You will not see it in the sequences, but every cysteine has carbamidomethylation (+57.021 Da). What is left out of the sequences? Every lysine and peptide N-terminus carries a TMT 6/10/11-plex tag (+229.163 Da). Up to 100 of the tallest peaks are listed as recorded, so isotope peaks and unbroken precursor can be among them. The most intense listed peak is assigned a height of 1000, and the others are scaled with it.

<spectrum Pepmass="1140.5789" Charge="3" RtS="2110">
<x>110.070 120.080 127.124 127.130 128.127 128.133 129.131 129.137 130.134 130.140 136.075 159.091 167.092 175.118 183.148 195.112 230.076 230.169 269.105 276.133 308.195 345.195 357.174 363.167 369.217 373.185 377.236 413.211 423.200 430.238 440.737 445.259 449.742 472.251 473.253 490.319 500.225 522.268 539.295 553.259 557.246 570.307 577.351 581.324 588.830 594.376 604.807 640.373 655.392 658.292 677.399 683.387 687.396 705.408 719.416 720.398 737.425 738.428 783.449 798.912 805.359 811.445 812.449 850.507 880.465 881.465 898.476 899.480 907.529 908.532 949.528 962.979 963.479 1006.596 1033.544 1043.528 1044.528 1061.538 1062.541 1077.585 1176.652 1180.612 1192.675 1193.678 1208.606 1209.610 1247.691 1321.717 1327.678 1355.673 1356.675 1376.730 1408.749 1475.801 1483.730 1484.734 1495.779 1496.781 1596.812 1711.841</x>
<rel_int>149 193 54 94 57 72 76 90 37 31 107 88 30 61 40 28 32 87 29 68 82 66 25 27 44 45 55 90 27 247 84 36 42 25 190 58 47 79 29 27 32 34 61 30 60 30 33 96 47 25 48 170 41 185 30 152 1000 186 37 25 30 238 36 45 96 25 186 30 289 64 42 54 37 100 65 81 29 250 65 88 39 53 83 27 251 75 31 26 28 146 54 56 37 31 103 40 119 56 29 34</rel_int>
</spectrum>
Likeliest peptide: DQPLQSYFFQLDNVSSEWVGLPPLPSAR [0.99]
PTMs: only the fixed ones | Theoretical neutral mass: 3418.7400 Da | Precursor mass error: -7.4 ppm | Backbone bonds with an ion: 23 of 27 | Order taken from the database: N13-V14, P23-L24, P25-A27
Interpreted peaks:
m/z 120.08: immonium F
m/z 127.12: reporter ion
m/z 127.13: reporter ion
m/z 128.13: reporter ion
m/z 128.13: reporter ion
m/z 129.13: reporter ion
m/z 129.14: reporter ion
m/z 130.13: reporter ion
m/z 130.14: reporter ion
m/z 136.08: immonium Y
m/z 159.09: immonium W
m/z 175.12: y1
m/z 195.11: PP internal
m/z 230.08: DN internal
m/z 230.17: whole tag
m/z 276.13: FQ internal
m/z 308.20: LPP internal
m/z 345.20: b1
m/z 357.17: QLD internal
m/z 369.22: y7²⁺
m/z 413.21: y4-NH3
m/z 423.20: FFQ internal
m/z 430.24: y4
m/z 445.26: a2
m/z 473.25: b2
m/z 570.31: b3
m/z 640.37: y6
m/z 655.39: a4
m/z 683.39: b4
m/z 719.42: y7-H2O
m/z 720.40: y7-NH3
m/z 737.43: y7
m/z 738.43: y7 13C
m/z 783.45: a5
m/z 811.45: b5
m/z 812.45: b5 13C
m/z 850.51: y8
m/z 880.47: b6-H2O
m/z 881.47: b6-H2O 13C
m/z 898.48: b6
m/z 899.48: b6 13C
m/z 907.53: y9
m/z 908.53: y9 13C
m/z 1006.60: y10
m/z 1033.54: a7
m/z 1043.53: b7-H2O
m/z 1044.53: b7-H2O 13C
m/z 1061.54: b7
m/z 1062.54: b7 13C
m/z 1180.61: a8
m/z 1192.68: y11
m/z 1193.68: y11 13C
m/z 1208.61: b8
m/z 1209.61: b8 13C
m/z 1321.72: y12
m/z 1327.68: a9
m/z 1355.67: b9
m/z 1356.68: b9 13C
m/z 1408.75: y13
m/z 1483.73: b10
m/z 1484.73: b10 13C
m/z 1495.78: y14
m/z 1496.78: y14 13C
m/z 1596.81: b11
m/z 1711.84: b12

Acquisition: Digestion: trypsin. Fragmented using HCD.